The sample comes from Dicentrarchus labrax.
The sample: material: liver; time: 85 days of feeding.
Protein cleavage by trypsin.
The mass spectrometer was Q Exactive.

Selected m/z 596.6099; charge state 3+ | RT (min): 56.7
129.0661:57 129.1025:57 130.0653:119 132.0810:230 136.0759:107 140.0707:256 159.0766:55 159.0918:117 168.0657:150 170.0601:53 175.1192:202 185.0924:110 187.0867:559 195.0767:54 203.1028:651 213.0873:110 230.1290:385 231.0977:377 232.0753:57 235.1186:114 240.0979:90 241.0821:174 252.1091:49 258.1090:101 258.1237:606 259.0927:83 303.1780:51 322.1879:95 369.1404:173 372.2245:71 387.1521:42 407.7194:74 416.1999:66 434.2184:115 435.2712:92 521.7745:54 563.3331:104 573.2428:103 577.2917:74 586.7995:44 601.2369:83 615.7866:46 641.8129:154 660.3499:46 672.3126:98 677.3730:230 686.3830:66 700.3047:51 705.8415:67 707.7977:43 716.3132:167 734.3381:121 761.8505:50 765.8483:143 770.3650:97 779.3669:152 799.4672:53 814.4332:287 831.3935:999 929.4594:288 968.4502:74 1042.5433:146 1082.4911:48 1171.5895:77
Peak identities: y1 175.1192, y2 322.1879, y3 435.2712, y4 563.3331, y5 677.3730, y6 814.4332, y6++ 407.7194, y7 929.4594, y8 1042.5433, y8++ 521.7745, y9 1171.5895, y12++ 779.3669, b2 231.0977, y5-NH3 660.3499, y9-H2O++ 577.2917, y10-NH3++ 641.8129, y11-H2O++ 705.8415, y12-H2O++ 770.3650, b2-H2O 213.0873, a2 203.1028, int. EEQ-H2O 369.1404, int. EEQ 387.1521
Rank 1: TEEEQELDHNQLFR, 99%
Mods: none | Molecular formula: C75H114N22O29 | Theoretical neutral mass: 1786.8122 Da | Intensity explained: 37% | From protein: UMP-CMP kinase 2, mitochondrial (cmpk2, A0A8C4NXA0) | Species: Dicentrarchus labrax | Neutral mass: 1786.808 Da | Residues the ladder does not order: T1-E2, E3-Q5